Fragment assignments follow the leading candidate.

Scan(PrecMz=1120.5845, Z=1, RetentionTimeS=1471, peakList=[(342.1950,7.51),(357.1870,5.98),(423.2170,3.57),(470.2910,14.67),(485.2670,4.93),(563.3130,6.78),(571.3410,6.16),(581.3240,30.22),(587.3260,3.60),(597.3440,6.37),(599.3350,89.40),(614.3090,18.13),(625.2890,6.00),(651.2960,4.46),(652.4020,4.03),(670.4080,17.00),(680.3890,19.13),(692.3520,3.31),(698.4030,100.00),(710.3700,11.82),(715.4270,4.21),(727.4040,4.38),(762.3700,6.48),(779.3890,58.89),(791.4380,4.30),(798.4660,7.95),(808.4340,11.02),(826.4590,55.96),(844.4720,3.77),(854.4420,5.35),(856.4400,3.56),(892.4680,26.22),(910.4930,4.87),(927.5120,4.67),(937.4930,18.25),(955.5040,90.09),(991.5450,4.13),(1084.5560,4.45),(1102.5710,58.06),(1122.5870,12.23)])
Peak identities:
342.20: b3
470.29: b4
485.27: int(KEVQ)
571.34: a5
581.32: b5-H2O
599.34: b5
651.30: y5
670.41: a6
680.39: b6-H2O
698.40: b6
762.37: y6-NH3
779.39: y6
798.47: a7
826.46: b7
892.47: y7
927.51: a8
937.49: b8-H2O
955.50: b8
991.55: y8
1102.57: p-H2O
Possible sequences:
- EVIKEVQEF (0.99)
Modified residues: none
Elemental formula: C51H81N11O17
Monoisotopic mass: 1119.5812 Da
Intensity explained: 83%
Bonds covered: 8 of 8
Source protein: CD9 antigen (CD9, P21926)
Order not shown by the fragments: none

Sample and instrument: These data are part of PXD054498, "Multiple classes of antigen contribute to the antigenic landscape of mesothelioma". The sample originates from Homo sapiens. Recorded for this sample: material: pleural effusion cells; clinical group: epithelioid malignant pleural mesothelioma; extract: HLA class I peptides (W6/32 immunoprecipitation). The peptides were analyzed without enzymatic digestion. The data come from Bruker Daltonics timsTOF series.